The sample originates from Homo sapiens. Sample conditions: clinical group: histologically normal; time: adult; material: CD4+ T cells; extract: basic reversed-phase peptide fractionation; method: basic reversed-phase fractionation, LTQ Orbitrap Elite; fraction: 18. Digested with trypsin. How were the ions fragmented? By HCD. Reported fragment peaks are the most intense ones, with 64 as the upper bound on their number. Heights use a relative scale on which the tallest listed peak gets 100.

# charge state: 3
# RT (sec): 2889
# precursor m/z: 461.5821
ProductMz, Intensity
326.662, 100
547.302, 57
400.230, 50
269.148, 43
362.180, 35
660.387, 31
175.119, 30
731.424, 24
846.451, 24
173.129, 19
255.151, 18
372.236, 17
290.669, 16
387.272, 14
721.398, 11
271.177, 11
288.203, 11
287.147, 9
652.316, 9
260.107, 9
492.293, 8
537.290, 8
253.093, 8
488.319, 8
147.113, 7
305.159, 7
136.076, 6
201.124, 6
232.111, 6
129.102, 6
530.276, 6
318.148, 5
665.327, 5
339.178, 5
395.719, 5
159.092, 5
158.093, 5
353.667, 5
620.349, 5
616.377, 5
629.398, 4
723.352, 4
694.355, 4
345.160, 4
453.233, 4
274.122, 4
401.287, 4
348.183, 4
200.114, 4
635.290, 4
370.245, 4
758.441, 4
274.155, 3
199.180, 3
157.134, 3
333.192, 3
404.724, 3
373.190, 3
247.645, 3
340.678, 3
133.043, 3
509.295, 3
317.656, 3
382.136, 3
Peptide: [Carbamyl]-RSLHDALC[Carbamidomethyl]VIR (50%) or [Carbamyl]-RSIHDALC[Carbamidomethyl]VIR (50%)
The I/L forms fit the peaks equally well.
Neutral mass: 1381.724 Da
Ions assigned (first sequence): 133.043 immonium C(cam), 158.093 y1-17, 173.129 internal-SL-28, 175.119 y1, 200.114 b1, 201.124 internal-SL, 232.111 internal-C[Carbamidomethyl]V-28, 253.093 internal-HD, 260.107 internal-C[Carbamidomethyl]V, 269.148 b4(2+), 271.177 y2-17, 274.122 internal-LC[Carbamidomethyl], 274.155 y4(2+), 287.147 b2, 288.203 y2, 317.656 b5-18(2+), 318.148 b5-17(2+), 326.662 b5(2+), 345.160 internal-ALC[Carbamidomethyl], 353.667 b6-17(2+), 362.180 b6(2+), 370.245 y3-17, 372.236 a3, 373.190 internal-LC[Carbamidomethyl]V, 387.272 y3, 400.230 b3, 509.295 a4, 530.276 y4-17, 537.290 b4, 547.302 y4, 635.290 b5-17, 652.316 b5, 660.387 y5, 723.352 b6, 731.424 y6, 846.451 y7